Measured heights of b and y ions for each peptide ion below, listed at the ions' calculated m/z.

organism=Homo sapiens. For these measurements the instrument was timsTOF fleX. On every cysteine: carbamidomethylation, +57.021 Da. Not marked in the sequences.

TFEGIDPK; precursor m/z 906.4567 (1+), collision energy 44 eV
244.166 26 y2
359.193 31 y3
435.187 95 b4
529.298 58 y5
548.271 25 b5
658.341 14 y6
663.298 100 b6
805.409 23 y7

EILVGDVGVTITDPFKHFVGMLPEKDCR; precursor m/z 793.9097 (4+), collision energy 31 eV
243.134 97 b2
335.150 53 y2
356.218 100 b3
455.286 93 b4
804.367 55 y6
808.905 64 y13++
988.479 72 y16++
1105.513 50 y9
1224.114 37 y21++

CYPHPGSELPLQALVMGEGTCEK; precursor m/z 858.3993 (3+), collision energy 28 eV
436.186 100 y3
537.234 95 y4
594.255 64 y5
626.295 69 b11++
723.298 86 y6
725.843 68 b13++
766.876 10 y14++
780.319 89 y7
782.385 80 b14++
823.418 12 y15++
831.919 69 b15++
897.439 84 b16++
911.360 75 y8
925.950 84 b17++
990.471 92 b18++
1010.428 82 y9
1041.446 68 b9
1123.512 48 y10
1194.549 94 y11
1214.042 76 b22++
1251.583 10 b11
1435.692 42 y13
1532.745 10 y14

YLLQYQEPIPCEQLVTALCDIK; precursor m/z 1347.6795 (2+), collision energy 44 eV
535.254 70 y4
820.423 73 y7
938.462 55 b7
1148.599 100 b9
1546.760 82 y13